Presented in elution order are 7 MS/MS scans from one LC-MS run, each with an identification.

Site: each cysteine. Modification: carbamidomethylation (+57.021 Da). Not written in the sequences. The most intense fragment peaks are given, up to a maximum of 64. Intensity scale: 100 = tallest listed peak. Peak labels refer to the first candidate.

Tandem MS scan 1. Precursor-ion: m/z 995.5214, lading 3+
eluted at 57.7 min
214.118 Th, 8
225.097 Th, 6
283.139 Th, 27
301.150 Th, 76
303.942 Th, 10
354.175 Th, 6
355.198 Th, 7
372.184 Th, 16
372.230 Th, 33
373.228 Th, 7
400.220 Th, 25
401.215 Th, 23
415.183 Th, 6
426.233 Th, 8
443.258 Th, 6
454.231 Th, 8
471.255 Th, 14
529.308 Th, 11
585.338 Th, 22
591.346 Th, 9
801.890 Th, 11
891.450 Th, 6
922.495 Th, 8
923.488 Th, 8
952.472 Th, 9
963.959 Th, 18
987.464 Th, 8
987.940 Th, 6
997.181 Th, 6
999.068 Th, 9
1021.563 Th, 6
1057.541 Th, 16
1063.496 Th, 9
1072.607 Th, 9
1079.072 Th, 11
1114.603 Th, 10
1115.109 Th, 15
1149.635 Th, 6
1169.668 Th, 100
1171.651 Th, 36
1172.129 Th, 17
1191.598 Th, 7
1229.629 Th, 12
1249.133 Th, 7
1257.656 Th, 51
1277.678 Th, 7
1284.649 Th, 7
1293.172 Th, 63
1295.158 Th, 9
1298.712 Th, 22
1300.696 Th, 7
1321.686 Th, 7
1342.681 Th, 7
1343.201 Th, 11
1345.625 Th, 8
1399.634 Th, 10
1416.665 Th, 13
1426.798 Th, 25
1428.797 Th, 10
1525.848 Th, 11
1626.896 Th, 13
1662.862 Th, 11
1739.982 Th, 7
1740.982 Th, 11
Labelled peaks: y3 at 401.22, y4 at 529.31, y9 at 1072.61, y10 at 1169.67, y10++ at 585.34, y11 at 1298.71, y12 at 1426.80, y13 at 1525.85, y14 at 1626.90, y15 at 1739.98, y18++ at 999.07, y19++ at 1079.07, y20++ at 1114.60, y21++ at 1171.65, y23++ at 1257.66, y24++ at 1293.17, y25++ at 1342.68, b3 at 301.15, b4 at 400.22, b5 at 471.26, y23-NH3++ at 1249.13, y24-NH3++ at 1284.65, b3-H2O at 283.14, b5-NH3 at 454.23, a5 at 443.26, int. NV at 214.12, int. KEP at 355.20, int. SNVA at 372.18, y20++ isotope at 1115.11, y15 isotope at 1740.98
Call: VSNVAGDNACSGILTVKEPPSFLVKPER (0.99)
Bonds covered: 16 of 27 | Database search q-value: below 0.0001 | Source protein: Titin (Ttn, A2ASS6) | Residues the ladder does not order: V1-N3, G6-D7, S11-I13, P20-V24, P26-R28

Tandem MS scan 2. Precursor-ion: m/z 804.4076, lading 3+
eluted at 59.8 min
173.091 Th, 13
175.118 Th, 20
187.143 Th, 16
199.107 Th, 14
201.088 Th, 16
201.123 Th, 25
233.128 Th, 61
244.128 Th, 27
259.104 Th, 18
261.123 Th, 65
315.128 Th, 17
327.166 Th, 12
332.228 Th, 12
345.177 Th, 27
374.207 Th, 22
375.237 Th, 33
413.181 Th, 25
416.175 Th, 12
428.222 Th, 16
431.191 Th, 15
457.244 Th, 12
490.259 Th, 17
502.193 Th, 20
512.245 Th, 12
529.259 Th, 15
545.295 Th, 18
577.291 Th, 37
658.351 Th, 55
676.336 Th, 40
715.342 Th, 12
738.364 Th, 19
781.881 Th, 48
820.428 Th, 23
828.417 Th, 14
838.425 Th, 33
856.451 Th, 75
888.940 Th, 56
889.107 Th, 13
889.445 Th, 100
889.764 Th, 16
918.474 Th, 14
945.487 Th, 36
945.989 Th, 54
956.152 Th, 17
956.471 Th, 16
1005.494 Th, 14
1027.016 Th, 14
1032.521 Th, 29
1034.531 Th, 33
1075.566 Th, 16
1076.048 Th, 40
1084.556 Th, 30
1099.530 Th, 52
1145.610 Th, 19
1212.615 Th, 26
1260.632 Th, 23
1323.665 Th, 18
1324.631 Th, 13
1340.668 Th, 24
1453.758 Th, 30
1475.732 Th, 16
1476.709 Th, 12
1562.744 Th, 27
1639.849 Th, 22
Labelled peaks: y3 at 332.23, y6 at 658.35, y8 at 856.45, y10 at 1099.53, y11 at 1212.62, y12 at 1340.67, y13 at 1453.76, y14 at 1639.85, y14++ at 820.43, y19++ at 1084.56, b3 at 244.13, b4 at 345.18, y8-H2O at 838.43, y12-NH3 at 1323.67, y19-H2O++ at 1075.57, y19-NH3++ at 1076.05, b4-H2O at 327.17, int. GEQ at 315.13, int. TGEQ at 416.18, int. PNDKG at 512.25
Call: SGVTGEQIWLQINEPTPNDKGK (0.90)
Bonds covered: 10 of 21 | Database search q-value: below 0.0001 | Source protein: Myomesin-1 (Myom1, Q62234) | Residues the ladder does not order: S1-V3, G5-I8, N13-E14, P15-T16, P17-D19, K20-K22

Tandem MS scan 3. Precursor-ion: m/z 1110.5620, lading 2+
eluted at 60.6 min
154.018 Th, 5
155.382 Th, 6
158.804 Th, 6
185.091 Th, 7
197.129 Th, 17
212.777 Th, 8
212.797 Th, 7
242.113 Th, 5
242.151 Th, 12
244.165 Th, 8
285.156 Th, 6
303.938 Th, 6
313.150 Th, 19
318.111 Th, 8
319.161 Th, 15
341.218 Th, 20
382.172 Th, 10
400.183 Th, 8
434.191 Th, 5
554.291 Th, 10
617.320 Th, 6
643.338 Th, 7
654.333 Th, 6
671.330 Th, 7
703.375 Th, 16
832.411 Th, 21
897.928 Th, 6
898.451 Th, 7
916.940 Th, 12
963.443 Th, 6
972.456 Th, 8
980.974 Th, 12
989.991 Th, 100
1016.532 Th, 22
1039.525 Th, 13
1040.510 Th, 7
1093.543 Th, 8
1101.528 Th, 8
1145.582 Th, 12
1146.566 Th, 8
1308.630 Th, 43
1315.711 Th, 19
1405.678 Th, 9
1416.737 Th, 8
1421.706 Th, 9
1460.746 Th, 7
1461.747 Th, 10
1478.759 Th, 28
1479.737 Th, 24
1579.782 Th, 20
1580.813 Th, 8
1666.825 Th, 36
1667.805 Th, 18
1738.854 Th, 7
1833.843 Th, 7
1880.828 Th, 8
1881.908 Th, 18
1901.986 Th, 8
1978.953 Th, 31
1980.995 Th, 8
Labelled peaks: y3 at 319.16, y4 at 434.19, y6 at 703.38, y7 at 832.41, y9 at 1016.53, y10 at 1145.58, y11 at 1308.63, y12 at 1421.71, y13 at 1478.76, y14 at 1579.78, y15 at 1666.83, y18 at 1881.91, y19 at 1978.95, y19++ at 989.99, y20++ at 1039.53, b3 at 242.15, b7 at 554.29, b19 at 1901.99, y13-H2O at 1460.75, y13-NH3 at 1461.75, y19-H2O++ at 980.97, int. PS at 185.09, int. VP at 197.13, int. PSG at 242.11, int. PSGA at 313.15, int. PSGAS at 400.18
Call: AAVPSGASTGIYEALELRDGDK (0.99)
Bonds covered: 14 of 21 | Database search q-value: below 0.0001 | Residues the ladder does not order: S5-A7, A14-L15, L17-R18, G20-K22

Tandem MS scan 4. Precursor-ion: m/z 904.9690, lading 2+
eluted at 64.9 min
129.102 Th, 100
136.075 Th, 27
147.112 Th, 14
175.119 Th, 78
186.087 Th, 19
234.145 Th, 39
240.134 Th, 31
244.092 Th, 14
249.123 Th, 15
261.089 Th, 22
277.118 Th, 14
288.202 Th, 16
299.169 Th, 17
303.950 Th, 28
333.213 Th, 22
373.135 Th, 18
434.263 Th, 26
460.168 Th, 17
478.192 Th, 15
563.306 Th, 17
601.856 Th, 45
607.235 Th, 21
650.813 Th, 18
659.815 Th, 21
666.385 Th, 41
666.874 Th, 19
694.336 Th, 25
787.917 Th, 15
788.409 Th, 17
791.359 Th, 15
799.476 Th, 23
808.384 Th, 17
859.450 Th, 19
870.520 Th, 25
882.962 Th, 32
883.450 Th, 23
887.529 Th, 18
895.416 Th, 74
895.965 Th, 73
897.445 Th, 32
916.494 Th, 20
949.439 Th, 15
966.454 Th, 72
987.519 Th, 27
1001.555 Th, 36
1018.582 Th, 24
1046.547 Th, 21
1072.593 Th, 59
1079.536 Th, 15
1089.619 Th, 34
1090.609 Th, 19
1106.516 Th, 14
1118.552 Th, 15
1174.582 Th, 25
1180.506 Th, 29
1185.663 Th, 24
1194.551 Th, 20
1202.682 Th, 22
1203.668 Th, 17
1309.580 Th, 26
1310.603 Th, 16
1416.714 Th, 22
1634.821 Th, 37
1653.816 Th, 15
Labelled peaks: y1 at 175.12, y9 at 1018.58, y10 at 1089.62, y11++ at 601.86, y14++ at 787.92, b4 at 478.19, b5 at 607.24, b7 at 791.36, b15 at 1634.82, y7-NH3 at 799.48, y8-NH3 at 870.52, y9-NH3 at 1001.56, y10-NH3 at 1072.59, parent-H2O++ at 895.97, int. NEE at 373.14, int. SNEE at 460.17
Call: FSNEEIAMATVTALRR (0.90)
Bonds covered: 6 of 15 | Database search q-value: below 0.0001 | Residues the ladder does not order: F1-S2, N3-E4, M8-R15

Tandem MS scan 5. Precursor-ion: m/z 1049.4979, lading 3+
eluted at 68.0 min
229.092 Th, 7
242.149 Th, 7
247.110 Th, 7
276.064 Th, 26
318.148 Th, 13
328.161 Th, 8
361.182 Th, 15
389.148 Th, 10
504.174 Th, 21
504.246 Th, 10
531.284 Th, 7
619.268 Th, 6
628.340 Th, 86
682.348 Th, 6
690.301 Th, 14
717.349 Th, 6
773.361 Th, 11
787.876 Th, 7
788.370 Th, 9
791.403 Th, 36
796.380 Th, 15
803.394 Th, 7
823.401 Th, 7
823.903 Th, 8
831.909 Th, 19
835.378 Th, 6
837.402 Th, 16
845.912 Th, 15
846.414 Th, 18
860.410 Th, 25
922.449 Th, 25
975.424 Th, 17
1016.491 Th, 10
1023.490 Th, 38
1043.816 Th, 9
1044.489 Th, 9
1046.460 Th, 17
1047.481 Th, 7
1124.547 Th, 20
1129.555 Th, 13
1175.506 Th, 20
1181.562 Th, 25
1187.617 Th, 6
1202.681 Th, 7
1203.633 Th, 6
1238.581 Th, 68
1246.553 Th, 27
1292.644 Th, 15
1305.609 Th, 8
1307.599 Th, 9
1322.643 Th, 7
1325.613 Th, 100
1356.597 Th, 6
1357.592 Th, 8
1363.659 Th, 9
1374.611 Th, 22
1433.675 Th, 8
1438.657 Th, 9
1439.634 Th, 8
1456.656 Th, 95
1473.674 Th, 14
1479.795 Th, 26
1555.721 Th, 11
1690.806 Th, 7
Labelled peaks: y3 at 361.18, y5 at 531.28, y6 at 628.34, y7 at 791.40, y8 at 922.45, y9 at 1023.49, y10 at 1124.55, y11 at 1181.56, y12 at 1238.58, y13 at 1325.61, y14 at 1456.66, y15 at 1555.72, y16++ at 835.38, b2 at 276.06, b3 at 389.15, b4 at 504.17, b6 at 773.36, b8 at 1016.49, b9 at 1129.56, b10 at 1292.64, b11 at 1363.66, b13++ at 796.38, b14 at 1690.81, b14++ at 845.91, y13-H2O at 1307.60, y14-H2O at 1438.66, y14-NH3 at 1439.63, b13-NH3++ at 787.88, b14-NH3++ at 837.40, parent-NH3+++ at 1043.82, int. NN at 229.09, int. GIA at 242.15, int. VMS at 318.15, int. NNV at 328.16, b14++ isotope at 846.41
Call: CDIDIRKDLYANNVMSGGTTMYPGIADR (0.99)
Bonds covered: 21 of 27 | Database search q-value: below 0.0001 | Source protein: Actin, alpha skeletal muscle (Acta1, P68134) | Residues the ladder does not order: C1-D2, I5-R6, K7-D8, G24-I25, A26-R28

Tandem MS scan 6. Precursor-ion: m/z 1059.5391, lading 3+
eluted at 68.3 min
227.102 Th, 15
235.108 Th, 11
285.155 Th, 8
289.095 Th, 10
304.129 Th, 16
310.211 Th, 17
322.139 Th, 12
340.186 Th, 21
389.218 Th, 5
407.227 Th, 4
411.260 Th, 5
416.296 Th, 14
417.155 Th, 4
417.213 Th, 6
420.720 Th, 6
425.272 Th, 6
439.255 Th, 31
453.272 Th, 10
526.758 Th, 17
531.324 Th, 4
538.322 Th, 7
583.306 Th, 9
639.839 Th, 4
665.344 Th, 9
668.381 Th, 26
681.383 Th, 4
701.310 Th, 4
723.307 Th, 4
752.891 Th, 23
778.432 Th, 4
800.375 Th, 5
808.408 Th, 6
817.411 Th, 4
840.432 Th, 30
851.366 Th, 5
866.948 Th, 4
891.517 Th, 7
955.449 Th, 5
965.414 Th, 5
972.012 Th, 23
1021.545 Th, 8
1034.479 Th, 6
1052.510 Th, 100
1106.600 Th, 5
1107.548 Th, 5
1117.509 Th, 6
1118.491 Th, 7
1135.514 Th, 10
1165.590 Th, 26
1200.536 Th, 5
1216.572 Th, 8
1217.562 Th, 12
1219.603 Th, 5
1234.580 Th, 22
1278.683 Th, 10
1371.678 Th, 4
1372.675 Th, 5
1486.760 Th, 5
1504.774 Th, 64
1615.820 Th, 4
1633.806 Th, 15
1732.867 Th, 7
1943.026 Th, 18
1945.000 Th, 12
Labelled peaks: y3 at 416.30, y4 at 531.32, y5 at 668.38, y7 at 840.43, y7++ at 420.72, y8 at 955.45, y9 at 1052.51, y9++ at 526.76, y10 at 1165.59, y10++ at 583.31, y11 at 1278.68, y11++ at 639.84, y13 at 1504.77, y13++ at 752.89, y14 at 1633.81, y14++ at 817.41, y15 at 1732.87, y15++ at 866.95, y17 at 1943.03, y17++ at 972.01, y18++ at 1021.55, y20++ at 1106.60, y24++ at 1371.68, b2 at 235.11, b3 at 322.14, b6 at 723.31, b7 at 851.37, b8 at 965.41, b10 at 1135.51, b11 at 1234.58, y13-H2O at 1486.76, y14-H2O at 1615.82, y14-H2O++ at 808.41, b3-H2O at 304.13, b4-H2O at 417.21, b10-H2O at 1117.51, b10-NH3 at 1118.49, b11-H2O at 1216.57, b11-NH3 at 1217.56, int. EP at 227.10, int. NGI at 285.16, int. CQ at 289.10, int. IVP at 310.21, int. PEI at 340.19, int. CQQ at 417.16, int. PIVE at 439.26, int. PEIL at 453.27, int. PIVEPE at 665.34
Call: YASICQQNGIVPIVEPEILPDGDHDLKR (0.99)
Bonds covered: 19 of 27 | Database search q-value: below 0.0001 | Residues the ladder does not order: Y1-A2, C5-Q6, G9-I10, P12-I13, P16-E17, G22-D23, L26-R28

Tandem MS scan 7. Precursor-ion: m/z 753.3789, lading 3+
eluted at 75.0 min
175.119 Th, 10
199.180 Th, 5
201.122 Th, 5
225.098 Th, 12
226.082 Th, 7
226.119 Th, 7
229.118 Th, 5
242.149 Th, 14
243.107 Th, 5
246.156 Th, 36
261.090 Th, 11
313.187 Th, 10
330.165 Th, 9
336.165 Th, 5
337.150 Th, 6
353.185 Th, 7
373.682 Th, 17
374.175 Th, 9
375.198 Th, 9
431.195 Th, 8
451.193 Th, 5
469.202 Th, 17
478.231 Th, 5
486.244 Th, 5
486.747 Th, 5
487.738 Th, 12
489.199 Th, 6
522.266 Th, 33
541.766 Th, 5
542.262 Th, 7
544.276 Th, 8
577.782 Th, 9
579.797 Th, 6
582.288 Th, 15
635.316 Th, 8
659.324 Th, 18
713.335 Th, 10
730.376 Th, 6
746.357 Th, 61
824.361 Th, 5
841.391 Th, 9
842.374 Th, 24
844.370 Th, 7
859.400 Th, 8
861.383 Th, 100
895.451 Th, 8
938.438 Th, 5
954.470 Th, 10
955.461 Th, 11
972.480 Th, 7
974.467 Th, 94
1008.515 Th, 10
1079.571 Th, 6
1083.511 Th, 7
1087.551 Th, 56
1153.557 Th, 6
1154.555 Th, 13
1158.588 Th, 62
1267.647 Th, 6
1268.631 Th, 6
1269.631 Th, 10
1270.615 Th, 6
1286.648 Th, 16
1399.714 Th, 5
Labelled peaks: y1 at 175.12, y2 at 246.16, y3 at 375.20, y4 at 522.27, y5 at 659.32, y5++ at 330.17, y6 at 746.36, y6++ at 373.68, y7 at 861.38, y7++ at 431.20, y8 at 974.47, y8++ at 487.74, y9 at 1087.55, y9++ at 544.28, y10 at 1158.59, y10++ at 579.80, y11 at 1286.65, y17++ at 1008.52, b2 at 243.11, b7 at 859.40, b8 at 972.48, b8++ at 486.75, y11-H2O at 1268.63, y11-NH3 at 1269.63, y11-NH3++ at 635.32, b2-H2O at 225.10, b2-NH3 at 226.08, b4-NH3 at 469.20, b5-NH3 at 582.29, b6-NH3 at 713.34, b7-H2O at 841.39, b7-NH3 at 842.37, b8-H2O at 954.47, b8-NH3 at 955.46, b8-NH3++ at 478.23, b9-NH3 at 1083.51, b9-H2O++ at 541.77, b9-NH3++ at 542.26, b10-H2O at 1153.56, b10-NH3 at 1154.56, b10-NH3++ at 577.78, int. DL-CO at 201.12, int. DL at 229.12, int. LQ at 242.15, int. ME at 261.09, int. LQA at 313.19, int. LME at 374.18, int. DLME at 489.20
Call: QNKDLMELQALIDSHFEAR (0.99)
Bonds covered: 13 of 18 | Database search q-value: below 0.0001 | Source protein: Troponin T, fast skeletal muscle (Tnnt3, Q9QZ47) | Residues the ladder does not order: Q1-N2, K3-E7

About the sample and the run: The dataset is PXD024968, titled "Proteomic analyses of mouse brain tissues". The origin of the sample is Mus musculus. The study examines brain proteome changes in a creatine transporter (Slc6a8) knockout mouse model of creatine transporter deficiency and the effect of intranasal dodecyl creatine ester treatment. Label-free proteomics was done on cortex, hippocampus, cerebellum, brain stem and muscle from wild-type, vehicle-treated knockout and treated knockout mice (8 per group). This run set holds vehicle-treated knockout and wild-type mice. Tissue proteins run briefly into an SDS-PAGE gel, single band excised, trypsin digested; label-free shotgun LC-MS/MS on a Q Exactive HF; Mascot search against mouse SwissProt. Proteins were proteolysed with trypsin. Spectra were recorded on Q Exactive HF using HCD fragmentation.